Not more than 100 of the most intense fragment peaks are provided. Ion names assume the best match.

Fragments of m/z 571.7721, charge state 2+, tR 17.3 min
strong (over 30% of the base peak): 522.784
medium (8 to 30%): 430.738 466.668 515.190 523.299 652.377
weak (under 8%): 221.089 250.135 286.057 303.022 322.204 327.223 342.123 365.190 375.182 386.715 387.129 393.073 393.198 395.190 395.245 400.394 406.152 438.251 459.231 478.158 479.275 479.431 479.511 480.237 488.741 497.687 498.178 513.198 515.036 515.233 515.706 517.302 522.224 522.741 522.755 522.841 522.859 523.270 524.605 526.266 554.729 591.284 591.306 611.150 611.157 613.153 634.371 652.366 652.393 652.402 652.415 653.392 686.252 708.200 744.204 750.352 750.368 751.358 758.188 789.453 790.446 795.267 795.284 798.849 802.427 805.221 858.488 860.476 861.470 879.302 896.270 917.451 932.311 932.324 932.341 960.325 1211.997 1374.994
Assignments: [(342.123, "y2"), (750.352, "y6"), (591.284, "b6"), (652.377, "y6-H3PO4"), (860.476, "y8-H3PO4"), (430.738, "y8-H3PO4^2"), (479.275, "y9-H3PO4^2"), (375.182, "b4-H2O"), (522.784, "p-H3PO4^2")]
Leading candidate: SPAHPTPLS(ph)R
Certainty: 0.75
Not ruled out: SPAHPT(ph)PLSR, 0.25
Same sequence; the site is what is uncertain.
Source protein: Metal transporter CNNM4 (CNNM4, Q6P4Q7); Observed mass: 1141.530 Da

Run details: The sample under study is from Homo sapiens. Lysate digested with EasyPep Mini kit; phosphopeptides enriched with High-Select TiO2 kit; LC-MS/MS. The proteins were cleaved with trypsin.